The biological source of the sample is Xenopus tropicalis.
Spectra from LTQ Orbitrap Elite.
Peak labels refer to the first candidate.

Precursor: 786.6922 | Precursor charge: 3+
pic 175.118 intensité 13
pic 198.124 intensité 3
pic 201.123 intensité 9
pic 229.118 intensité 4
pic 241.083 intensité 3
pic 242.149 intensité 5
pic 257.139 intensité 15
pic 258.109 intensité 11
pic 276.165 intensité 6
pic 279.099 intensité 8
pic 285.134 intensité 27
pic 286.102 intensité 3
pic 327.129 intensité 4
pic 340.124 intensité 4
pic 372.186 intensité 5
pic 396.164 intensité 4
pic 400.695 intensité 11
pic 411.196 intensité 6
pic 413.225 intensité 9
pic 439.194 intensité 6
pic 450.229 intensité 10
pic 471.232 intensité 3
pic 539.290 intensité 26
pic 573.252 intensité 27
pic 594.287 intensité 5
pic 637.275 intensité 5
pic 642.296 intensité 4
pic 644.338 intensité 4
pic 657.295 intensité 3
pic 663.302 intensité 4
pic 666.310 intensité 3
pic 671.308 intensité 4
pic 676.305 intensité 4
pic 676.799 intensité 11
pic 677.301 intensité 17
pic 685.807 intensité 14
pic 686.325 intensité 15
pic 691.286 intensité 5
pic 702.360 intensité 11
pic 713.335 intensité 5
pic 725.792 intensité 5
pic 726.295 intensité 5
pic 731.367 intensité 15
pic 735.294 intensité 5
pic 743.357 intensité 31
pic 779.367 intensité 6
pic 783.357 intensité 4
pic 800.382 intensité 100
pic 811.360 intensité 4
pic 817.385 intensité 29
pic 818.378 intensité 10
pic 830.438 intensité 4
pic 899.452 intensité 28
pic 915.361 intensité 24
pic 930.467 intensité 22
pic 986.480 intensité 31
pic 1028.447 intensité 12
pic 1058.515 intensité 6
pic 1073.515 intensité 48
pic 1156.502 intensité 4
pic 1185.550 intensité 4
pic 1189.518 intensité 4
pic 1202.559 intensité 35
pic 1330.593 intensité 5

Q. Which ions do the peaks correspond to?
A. 800.382 -> y7 | 1073.515 -> y10 | 1202.559 -> y11 | 986.480 -> y9 | 743.357 -> y6 | 817.385 -> b7-H3PO4 | 899.452 -> y8 | 573.252 -> y4 | 539.290 -> b5-H3PO4 | 915.361 -> b7 | 930.467 -> b8-H3PO4 | 175.118 -> y1 | 1028.447 -> b8 | 400.695 -> y7^2+ | 258.109 -> internal QE | 702.360 -> b6-H3PO4 | 450.229 -> y8^2+ | 818.378 -> b7-H3PO4 13C | 413.225 -> y3 | 201.123 -> internal DL-CO | 279.099 -> internal YD | 276.165 -> y2 | 1058.515 -> b9-H3PO4 | 1330.593 -> y12 | 372.186 -> y6^2+ | 242.149 -> internal LQ | 637.275 -> b5 | 594.287 -> b10-H3PO4^2+ | 229.118 -> internal DL | 1156.502 -> b9 | 396.164 -> a3 | 1185.550 -> y11-NH3 | 783.357 -> y7-NH3 | 657.295 -> y12-NH3^2+ | 198.124 -> b2-H3PO4

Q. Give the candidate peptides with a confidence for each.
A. KS(ph)QNVYDLQESSVGGIC(cam)HTR
Est. probability: 0.99

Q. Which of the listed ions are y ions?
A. y1, y2, y3, y4, y6, y7, y8, y9, y10, y11 and y12.

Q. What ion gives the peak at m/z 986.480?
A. m/z 986.480 is due to y9, that is, the last 9 residues (SVGGICHTR), charge 1+.

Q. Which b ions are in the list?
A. b5, b7, b8 and b9.